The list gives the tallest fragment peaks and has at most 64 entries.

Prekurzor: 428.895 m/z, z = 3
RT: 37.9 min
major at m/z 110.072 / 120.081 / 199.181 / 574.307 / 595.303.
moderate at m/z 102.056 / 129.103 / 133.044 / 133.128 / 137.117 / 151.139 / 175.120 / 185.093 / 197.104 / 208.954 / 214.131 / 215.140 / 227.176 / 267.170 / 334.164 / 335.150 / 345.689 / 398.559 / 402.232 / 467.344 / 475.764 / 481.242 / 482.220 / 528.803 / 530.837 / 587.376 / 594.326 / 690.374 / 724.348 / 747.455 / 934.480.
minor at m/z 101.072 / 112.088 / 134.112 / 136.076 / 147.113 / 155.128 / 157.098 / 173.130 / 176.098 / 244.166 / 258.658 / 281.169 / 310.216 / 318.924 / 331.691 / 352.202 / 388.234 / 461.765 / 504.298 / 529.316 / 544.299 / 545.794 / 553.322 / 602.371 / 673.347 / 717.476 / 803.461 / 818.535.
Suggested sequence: HGRPLELFC(+57.02)R
Probability correct: 99%
Elemental formula: C56H89N19O14S; Theoretical neutral mass: 1283.6557 Da; Share of listed intensity explained: 59%; Backbone bonds with an ion: 8 of 9; Species: Homo sapiens; Neutral mass: 1283.663 Da; Residues the ladder does not order: P4-L5
Assigned peaks: 102.06 is imm E, 110.07 is imm H, 112.09 is imm R-NH3, 120.08 is imm F, 133.04 is imm C(cam), 175.12 is y1, 176.10 is b3(2+), 214.13 is GR internal, 281.17 is b5(2+), 334.16 is b3-NH3, 335.15 is y2, 345.69 is b6(2+), 402.23 is b7(2+), 475.76 is b8(2+), 482.22 is y3, 544.30 is b5-NH3, 545.79 is y8(2+), 574.31 is y9(2+), 595.30 is y4, 673.35 is b6-NH3, 690.37 is b6, 724.35 is y5, 803.46 is b7, 934.48 is y7

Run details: Sample from Homo sapiens. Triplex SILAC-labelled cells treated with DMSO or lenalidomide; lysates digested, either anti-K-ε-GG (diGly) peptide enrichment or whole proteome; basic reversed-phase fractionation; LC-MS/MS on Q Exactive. Conditions of this sample: extract: whole proteome; method: triplex SILAC (light/medium/heavy), basic reversed-phase fractionation, Q Exactive; silac mix: light DMSO, medium lenalidomide 1 uM, heavy lenalidomide 10 uM; fraction: 14. Digestion enzyme: trypsin. The fragments were produced by HCD.